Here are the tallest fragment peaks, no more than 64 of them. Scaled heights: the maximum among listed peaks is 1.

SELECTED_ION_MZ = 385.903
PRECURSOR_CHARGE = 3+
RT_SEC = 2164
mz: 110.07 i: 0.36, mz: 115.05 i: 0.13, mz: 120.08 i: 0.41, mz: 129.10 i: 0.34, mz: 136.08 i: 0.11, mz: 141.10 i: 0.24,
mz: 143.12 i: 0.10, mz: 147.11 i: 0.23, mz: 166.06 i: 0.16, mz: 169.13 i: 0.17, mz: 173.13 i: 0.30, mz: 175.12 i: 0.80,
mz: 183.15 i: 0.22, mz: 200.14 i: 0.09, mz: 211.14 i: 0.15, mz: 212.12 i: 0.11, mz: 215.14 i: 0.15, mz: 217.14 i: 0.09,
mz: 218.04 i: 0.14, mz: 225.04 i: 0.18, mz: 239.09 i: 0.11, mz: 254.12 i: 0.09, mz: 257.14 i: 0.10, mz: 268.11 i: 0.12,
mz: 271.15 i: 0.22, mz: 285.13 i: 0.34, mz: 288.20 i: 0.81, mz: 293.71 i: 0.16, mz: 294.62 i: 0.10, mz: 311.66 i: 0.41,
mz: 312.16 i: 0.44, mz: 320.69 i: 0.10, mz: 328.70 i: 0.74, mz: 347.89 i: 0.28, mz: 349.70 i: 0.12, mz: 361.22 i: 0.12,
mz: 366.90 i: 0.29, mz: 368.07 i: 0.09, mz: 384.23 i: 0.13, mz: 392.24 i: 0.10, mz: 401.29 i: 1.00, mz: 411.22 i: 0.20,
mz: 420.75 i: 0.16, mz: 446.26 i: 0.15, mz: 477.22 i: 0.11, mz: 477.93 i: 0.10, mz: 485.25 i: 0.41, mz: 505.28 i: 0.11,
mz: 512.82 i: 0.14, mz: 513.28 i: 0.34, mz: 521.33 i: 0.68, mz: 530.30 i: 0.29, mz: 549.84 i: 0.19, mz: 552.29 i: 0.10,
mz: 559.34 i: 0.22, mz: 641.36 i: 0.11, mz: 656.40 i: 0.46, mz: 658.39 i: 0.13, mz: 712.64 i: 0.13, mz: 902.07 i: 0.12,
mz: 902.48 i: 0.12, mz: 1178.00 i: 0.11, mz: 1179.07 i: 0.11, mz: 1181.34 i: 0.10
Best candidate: NRLEK[+114.0429]LLR
Match probability: 99%
Theoretical neutral mass: 1154.6884 Da
Explained intensity: 31%
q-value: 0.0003
Protein: Arm repeat-containing protein (A0A0F7STL7)
Position in protein: 726-733
Measured neutral mass: 1154.687 Da
Residues the ladder does not order: none
Peak assignments: y1 at 175.12; y2 at 288.20; y3 at 401.29; y7^2+ at 521.33; y7^3+ at 347.89; b2 at 271.15; b3 at 384.23; b4 at 513.28; b4^2+ at 257.14; y7-17^2+ at 512.82; b2-17 at 254.12

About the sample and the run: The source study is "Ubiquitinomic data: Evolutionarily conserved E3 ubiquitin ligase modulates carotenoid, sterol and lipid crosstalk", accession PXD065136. Organism of origin: Phaffia rhodozyma. The sample: strain: CBS 6938; material: cells; time: 12 h culture; extract: K-ε-GG ubiquitin remnant peptide enrichment. Enzymatic digestion was performed using trypsin. Spectra from Q Exactive HF-X, fragmentation method HCD.